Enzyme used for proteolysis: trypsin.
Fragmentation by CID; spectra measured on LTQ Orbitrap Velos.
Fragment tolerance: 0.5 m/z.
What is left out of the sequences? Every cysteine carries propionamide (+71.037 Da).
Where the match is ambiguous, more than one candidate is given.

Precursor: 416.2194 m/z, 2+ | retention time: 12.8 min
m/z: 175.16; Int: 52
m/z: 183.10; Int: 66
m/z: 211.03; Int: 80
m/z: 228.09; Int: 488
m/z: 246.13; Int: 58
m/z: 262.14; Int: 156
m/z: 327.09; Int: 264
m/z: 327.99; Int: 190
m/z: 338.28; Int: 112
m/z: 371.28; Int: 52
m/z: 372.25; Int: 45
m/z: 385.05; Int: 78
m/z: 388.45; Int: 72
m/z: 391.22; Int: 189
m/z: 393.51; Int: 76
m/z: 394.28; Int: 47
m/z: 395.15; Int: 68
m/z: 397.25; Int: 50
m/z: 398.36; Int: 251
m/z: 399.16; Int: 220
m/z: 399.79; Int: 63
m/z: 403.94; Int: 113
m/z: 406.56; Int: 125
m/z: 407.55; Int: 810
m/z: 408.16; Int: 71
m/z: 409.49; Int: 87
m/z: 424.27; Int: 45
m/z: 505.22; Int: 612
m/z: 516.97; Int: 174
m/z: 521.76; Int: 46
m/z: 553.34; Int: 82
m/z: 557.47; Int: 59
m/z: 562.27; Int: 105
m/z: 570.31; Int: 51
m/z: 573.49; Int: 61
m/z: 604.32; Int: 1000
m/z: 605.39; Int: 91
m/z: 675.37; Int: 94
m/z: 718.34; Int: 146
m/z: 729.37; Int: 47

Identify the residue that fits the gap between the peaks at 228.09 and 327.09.
The gap amounts to 99.00; the matching residue is valine (V) at residue mass 99.07.

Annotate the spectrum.
175.16 -> y1 +R; 262.14 -> y2 +S; 391.22 -> y3 +E; 505.22 -> y4 +N; 604.32 -> y5 +V; 718.34 -> y6 +N; 228.09 -> b2 +LN; 327.09 -> b3 +V; 570.31 -> b5 +NE; 211.03 -> b2-NH3; 424.27 -> b4-NH3; 553.34 -> b5-NH3; 407.55 -> precursor-H2O++; 605.39 -> y5 isotope

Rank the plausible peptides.
LNVNESR (99%)

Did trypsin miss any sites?
There are none.